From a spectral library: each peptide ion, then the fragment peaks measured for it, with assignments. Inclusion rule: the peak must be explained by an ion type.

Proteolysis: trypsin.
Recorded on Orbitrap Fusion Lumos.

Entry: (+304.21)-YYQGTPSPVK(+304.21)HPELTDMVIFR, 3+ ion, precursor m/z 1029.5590
mz 175.118 intens 10.0 <y1>
mz 305.215 intens 14.5 <cleaved tag>
mz 440.283 intens 21.4 <a1>
mz 468.277 intens 34.1 <b1>
mz 603.352 intens 12.3 <a2>
mz 631.341 intens 23.2 <b2>
mz 665.382 intens 44.3 <y5>
mz 759.401 intens 15.2 <b3>
mz 865.494 intens 13.9 <b10++>
mz 865.994 intens 19.2 <b10++ isotope>
mz 899.447 intens 10.5 <b5-H2O>
mz 917.469 intens 31.6 <b5>
mz 934.019 intens 27.7 <b11++>
mz 993.561 intens 17.3 <y14++>
mz 994.064 intens 28.3 <y14++ isotope>
mz 994.548 intens 18.1 <y8>
mz 1085.604 intens 26.2 <y16++>
mz 1101.560 intens 12.6 <b7>
mz 1136.129 intens 11.4 <y17++>
mz 1220.633 intens 100.0 <y10>
mz 1357.688 intens 23.8 <y11>
mz 2170.188 intens 10.2 <y16>
Confidence: near certain

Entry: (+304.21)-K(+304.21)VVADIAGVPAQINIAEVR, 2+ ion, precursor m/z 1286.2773
mz 274.187 intens 22.4 <y2>
mz 701.390 intens 21.6 <y6>
mz 737.516 intens 77.4 <b1>
mz 836.581 intens 55.8 <b2>
mz 935.654 intens 37.6 <b3>
mz 1006.682 intens 28.3 <b4>
mz 1110.617 intens 100.0 <y10>
mz 1121.715 intens 81.9 <b5>
mz 1234.796 intens 24.6 <b6>
mz 1305.826 intens 23.3 <b7>
mz 1450.829 intens 30.4 <y14>
mz 1461.929 intens 43.2 <b9>
mz 1636.887 intens 29.6 <y16>
mz 1637.899 intens 36.8 <y16 isotope>
Confidence: near certain